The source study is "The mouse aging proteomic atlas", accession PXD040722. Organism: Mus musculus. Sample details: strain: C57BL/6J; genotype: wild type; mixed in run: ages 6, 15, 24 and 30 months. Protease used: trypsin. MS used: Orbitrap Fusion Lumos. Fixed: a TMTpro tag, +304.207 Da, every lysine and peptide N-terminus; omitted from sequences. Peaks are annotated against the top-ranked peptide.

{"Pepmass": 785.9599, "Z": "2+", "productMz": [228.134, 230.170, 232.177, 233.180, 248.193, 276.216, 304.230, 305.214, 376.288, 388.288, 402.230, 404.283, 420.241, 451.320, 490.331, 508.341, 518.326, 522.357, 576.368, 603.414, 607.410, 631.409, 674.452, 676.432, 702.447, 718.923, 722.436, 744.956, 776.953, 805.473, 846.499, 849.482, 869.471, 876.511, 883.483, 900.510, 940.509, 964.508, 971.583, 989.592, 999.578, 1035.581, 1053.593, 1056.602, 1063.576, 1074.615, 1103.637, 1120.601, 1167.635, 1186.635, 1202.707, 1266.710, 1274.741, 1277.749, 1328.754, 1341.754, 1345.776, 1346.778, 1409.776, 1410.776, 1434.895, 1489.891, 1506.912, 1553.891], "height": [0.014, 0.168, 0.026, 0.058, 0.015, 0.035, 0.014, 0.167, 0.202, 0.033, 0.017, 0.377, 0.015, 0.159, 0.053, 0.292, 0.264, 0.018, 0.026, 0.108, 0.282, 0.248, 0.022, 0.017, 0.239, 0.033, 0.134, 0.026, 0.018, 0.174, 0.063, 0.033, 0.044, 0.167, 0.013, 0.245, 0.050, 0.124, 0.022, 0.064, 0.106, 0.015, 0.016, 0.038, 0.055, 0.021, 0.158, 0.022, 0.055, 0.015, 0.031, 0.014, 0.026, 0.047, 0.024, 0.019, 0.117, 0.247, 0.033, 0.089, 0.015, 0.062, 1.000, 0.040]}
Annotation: NL internal (228.134) | cleaved tag (305.214) | a1 (376.288) | b1 (404.283) | y1 (451.320) | a2 (490.331) | y2 (508.341) | b2 (518.326) | a3 (603.414) | y3 (607.410) | b3 (631.409) | a4 (674.452) | b4 (702.447) | y4 (722.436) | parent-H2O++ (776.953) | y5-CH4SO (805.473) | b5 (849.482) | y5 (869.471) | y6-CH4SO (876.511) | b6-CH4SO (900.510) | y6 (940.509) | b6 (964.508) | y7-CH4SO (989.592) | b7-CH4SO (999.578) | y7-H2O (1035.581) | y7 (1053.593) | b8-CH4SO (1056.602) | b7 (1063.576) | y8-CH4SO (1103.637) | b8 (1120.601) | y8 (1167.635)
Top candidate: VNLAM[+15.9949]DVGK
Confidence: 99%
Modified residues: oxidation on M5; Molecular formula: C56[13C]14H121N13[15N]4O20S; Calculated monoisotopic mass: 1569.9046 Da; Precursor mass error: +0.4 ppm; Share of listed intensity explained: 62%; Bonds covered: 8 of 8; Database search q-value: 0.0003; Neutral mass: 1569.905 Da; Order taken from the database: none